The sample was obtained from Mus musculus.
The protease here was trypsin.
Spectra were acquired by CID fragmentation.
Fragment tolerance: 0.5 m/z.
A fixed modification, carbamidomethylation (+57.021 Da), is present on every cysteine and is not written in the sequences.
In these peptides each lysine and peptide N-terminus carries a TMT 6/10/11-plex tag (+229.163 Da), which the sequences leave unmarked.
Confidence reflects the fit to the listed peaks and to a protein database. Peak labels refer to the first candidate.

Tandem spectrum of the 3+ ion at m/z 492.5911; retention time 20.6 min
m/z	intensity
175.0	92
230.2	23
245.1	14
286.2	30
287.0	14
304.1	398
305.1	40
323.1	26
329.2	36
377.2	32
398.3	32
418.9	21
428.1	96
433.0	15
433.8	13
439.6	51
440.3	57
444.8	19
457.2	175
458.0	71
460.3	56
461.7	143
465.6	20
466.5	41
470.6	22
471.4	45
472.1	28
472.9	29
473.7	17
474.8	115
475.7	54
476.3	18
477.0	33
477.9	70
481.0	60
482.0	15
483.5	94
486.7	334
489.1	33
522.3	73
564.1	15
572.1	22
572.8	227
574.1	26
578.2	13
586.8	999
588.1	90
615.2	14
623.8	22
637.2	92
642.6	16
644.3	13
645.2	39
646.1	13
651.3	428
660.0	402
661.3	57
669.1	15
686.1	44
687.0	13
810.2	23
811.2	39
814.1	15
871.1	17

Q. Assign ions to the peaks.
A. 175.0 y1 +R, 304.1 y2 +E, 574.1 y9^2, 329.2 b1 +V, 489.1 b2 +C, 588.1 b3 +V, 645.2 b4 +G, 522.3 b7^2 +QNR, 586.8 b8^2 +E, 651.3 b9^2 +E, 486.7 prec-H2O^3, 646.1 b4 13C

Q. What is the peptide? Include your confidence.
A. VCVGQNREER
ID confidence: 0.99

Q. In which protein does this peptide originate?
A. Semaphorin-5A (Sema5a, Q62217), residues 633 to 642 (shared; other genes: 2).